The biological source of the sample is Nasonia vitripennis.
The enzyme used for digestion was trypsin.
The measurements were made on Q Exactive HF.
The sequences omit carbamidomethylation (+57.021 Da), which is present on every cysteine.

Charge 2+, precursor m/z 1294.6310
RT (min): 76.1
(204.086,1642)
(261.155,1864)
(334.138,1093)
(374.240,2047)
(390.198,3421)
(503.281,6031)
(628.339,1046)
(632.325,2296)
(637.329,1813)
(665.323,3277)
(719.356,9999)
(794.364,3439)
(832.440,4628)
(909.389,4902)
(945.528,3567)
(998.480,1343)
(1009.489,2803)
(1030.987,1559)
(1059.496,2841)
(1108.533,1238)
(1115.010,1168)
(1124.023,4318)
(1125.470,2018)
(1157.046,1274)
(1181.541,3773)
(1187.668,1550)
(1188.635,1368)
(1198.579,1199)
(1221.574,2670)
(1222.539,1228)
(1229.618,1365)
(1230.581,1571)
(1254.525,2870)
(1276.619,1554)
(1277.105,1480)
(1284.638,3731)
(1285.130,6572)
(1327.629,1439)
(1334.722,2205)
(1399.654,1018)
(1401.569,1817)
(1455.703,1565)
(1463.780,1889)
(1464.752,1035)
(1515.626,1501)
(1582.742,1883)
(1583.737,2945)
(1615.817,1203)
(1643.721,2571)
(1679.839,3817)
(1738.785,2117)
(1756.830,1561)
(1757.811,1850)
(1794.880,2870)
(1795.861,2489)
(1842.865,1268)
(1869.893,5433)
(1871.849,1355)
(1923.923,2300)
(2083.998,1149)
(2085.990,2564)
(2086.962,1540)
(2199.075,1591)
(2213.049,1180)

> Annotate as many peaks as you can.
390.20 [y3+], 503.28 [y4+], 632.33 [y5+], 637.33 [a6+], 665.32 [b6+], 719.36 [y6+], 794.36 [b7+], 832.44 [y7+], 909.39 [b8+], 945.53 [y8+], 1030.99 [y17++], 1059.50 [y18++], 1115.01 [y19-H2O++], 1124.02 [y19++], 1125.47 [b10+], 1157.05 [b20++], 1181.54 [y20++], 1187.67 [y10+], 1221.57 [b21++], 1254.53 [b11+], 1334.72 [y11+], 1401.57 [b12+], 1463.78 [y12+], 1515.63 [b13+], 1643.72 [b14+], 1679.84 [y14+], 1738.79 [b15-H2O+], 1756.83 [b15+], 1794.88 [y15+], 1869.89 [b16+], 1923.92 [y16+], 2085.99 [b18+], 2199.08 [b19+]

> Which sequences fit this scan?
1) LIDEGHEDSEEFNKLISELNEK | fairly high

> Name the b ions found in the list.
b6, b7, b8, b10, b11, b12, b13, b14, b15, b16, b18, b19, b20 and b21.

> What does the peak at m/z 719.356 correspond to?
The peak at m/z 719.356 is y6+: the last 6 residues (SELNEK), charge 1+.

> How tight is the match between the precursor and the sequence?
The expected m/z is 1294.6218, making the error +7.1 ppm.